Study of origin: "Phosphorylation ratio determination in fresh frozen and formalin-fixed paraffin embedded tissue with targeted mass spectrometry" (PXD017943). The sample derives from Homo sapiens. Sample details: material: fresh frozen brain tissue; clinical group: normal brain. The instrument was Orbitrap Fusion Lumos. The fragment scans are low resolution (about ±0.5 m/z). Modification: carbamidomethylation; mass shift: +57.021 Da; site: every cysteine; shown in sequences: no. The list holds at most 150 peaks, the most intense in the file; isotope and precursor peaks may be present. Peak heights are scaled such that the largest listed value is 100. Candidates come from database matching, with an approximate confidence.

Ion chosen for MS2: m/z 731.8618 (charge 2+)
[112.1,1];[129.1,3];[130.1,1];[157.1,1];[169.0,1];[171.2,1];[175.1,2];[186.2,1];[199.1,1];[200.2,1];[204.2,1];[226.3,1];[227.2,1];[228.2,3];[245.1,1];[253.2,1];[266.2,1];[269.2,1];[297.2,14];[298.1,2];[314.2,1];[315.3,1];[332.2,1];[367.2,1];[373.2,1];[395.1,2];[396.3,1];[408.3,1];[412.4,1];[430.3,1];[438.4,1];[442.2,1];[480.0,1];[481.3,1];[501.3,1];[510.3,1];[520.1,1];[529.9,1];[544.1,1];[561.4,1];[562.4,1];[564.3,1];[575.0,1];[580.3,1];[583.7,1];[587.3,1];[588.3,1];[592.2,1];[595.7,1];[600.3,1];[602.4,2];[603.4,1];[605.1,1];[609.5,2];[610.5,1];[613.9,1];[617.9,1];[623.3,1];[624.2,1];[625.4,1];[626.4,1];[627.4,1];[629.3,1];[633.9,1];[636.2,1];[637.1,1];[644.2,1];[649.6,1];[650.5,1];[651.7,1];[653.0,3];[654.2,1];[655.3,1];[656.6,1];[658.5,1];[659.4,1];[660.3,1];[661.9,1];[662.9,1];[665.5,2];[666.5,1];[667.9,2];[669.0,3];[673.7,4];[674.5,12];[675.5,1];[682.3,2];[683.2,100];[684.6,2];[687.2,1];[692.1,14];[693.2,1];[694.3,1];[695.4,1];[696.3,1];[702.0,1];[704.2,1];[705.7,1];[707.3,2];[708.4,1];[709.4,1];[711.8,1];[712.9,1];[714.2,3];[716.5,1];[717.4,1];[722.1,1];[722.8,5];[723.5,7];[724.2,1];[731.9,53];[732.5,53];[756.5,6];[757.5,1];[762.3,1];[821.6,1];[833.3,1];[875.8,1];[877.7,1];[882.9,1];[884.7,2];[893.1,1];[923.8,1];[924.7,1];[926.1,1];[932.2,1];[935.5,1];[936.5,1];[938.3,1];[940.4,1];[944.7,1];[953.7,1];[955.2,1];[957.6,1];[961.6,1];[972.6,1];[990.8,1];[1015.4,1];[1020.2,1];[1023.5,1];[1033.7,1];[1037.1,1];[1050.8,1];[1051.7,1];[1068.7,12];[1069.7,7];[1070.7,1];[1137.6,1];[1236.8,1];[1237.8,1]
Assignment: RAS[Phospho]PSKPASAPASR [0.99]
Mods: phosphorylation on S3 | Precursor error: +0.1 ppm | Backbone bonds with an ion: 4 of 13 | Measured neutral mass: 1461.709 Da
Peak assignments:
  683.2 prec-98^2
  297.2 b3-98
  1068.7 y11
  1069.7 y11+i
  756.5 y8
  722.8 prec-18^2
  228.2 b2
  129.1 a1
  175.1 y1
  609.5 b6-98
  757.5 y8+i
  610.5 b6-98+i